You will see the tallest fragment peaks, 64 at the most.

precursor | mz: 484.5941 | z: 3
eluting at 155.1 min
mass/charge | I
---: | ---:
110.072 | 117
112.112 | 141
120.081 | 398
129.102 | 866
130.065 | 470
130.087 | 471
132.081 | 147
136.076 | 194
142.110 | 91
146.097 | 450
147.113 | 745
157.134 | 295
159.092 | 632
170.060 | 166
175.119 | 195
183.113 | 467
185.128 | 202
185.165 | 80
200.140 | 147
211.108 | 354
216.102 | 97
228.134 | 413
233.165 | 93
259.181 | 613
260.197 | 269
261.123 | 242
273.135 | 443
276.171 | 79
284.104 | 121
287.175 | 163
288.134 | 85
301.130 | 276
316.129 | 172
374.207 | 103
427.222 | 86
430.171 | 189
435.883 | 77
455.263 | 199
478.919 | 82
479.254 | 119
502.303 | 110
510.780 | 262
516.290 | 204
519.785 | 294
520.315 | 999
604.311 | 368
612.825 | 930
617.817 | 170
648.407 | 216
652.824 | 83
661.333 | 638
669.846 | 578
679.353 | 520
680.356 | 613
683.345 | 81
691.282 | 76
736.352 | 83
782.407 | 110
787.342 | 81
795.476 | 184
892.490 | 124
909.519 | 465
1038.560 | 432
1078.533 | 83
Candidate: LNWENFKPYIK
Est. probability: 0.99
Mods: none; Molecular formula: C71H102N16O17; Calculated monoisotopic mass: 1450.7609 Da; Precursor error: -0.3 ppm; Matched intensity: 67%; Cleavages seen: 9 of 10; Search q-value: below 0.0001
Annotation: 120.08 imm(F); 129.10 y1-18; 130.09 y1-17; 136.08 imm(Y); 147.11 y1; 159.09 imm(W); 200.14 a2; 211.11 b2-17; 228.13 b2; 260.20 y2; 261.12 int PY; 273.14 int NW-28; 276.17 int FK; 288.13 int WE-28; 301.13 int NW; 316.13 int WE; 374.21 int PYI; 430.17 int NWE; 455.26 y7^2+; 478.92 parent-17^3+; 479.25 parent-17^3+ isotope; 502.30 y4-18; 510.78 y8-18^2+; 519.79 y8^2+; 520.32 y4; 604.31 y9-17^2+; 612.83 y9^2+; 648.41 y5; 661.33 y10-17^2+; 669.85 y10^2+; 787.34 b6-17; 795.48 y6; 892.49 y7-17; 909.52 y7; 1038.56 y8

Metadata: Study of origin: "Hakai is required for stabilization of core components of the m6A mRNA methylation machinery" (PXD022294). The sample under study is from Drosophila melanogaster. Sample details: strain: S2R+; material: cells; genotype: control knockdown (lacZ dsRNA). enzyme=trypsin. The instrument in this experiment was Q Exactive Plus; ions were fragmented by HCD.